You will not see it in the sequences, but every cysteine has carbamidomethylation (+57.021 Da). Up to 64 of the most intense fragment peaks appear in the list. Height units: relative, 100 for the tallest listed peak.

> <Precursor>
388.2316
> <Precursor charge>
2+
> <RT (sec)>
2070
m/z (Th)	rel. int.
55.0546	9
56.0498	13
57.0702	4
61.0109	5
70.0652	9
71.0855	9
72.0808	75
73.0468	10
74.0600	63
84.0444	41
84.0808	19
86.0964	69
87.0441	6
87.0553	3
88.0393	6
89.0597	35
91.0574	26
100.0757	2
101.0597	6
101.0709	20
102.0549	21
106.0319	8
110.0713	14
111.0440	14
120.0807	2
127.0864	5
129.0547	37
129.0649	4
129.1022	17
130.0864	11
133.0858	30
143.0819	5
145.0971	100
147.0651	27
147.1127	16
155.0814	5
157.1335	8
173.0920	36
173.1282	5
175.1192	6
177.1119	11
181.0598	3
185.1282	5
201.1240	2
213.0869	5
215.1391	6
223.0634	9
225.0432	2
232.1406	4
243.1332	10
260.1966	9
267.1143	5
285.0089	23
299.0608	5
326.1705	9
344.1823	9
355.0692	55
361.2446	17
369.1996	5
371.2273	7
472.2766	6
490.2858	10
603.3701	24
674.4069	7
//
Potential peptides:
1. TALETLK	99%
Mods: none; Calculated mass: 774.4487 Da; Error: -0.1 ppm; Matched intensity: 47%; Bond coverage: 6 of 6; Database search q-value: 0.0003; Measured neutral mass: 774.449 Da
Fragment matches: 74.0600 a1; 84.0444 E-H2O immonium; 84.0808 K-NH3 immonium; 86.0964 L/I immonium; 102.0549 E immonium; 129.1022 y1-H2O; 130.0864 y1-NH3; 145.0971 a2; 147.1127 y1; 155.0814 b2-H2O; 173.0920 b2; 260.1966 y2; 326.1705 internal LET-H2O; 344.1823 internal LET; 361.2446 y3; 472.2766 y4-H2O; 490.2858 y4; 603.3701 y5; 674.4069 y6

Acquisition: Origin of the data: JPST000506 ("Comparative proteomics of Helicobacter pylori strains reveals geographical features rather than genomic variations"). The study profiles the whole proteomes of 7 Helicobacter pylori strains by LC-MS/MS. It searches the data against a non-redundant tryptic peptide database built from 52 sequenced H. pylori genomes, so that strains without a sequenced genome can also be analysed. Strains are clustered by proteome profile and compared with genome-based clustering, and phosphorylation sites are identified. Peptides were produced with trypsin as the protease.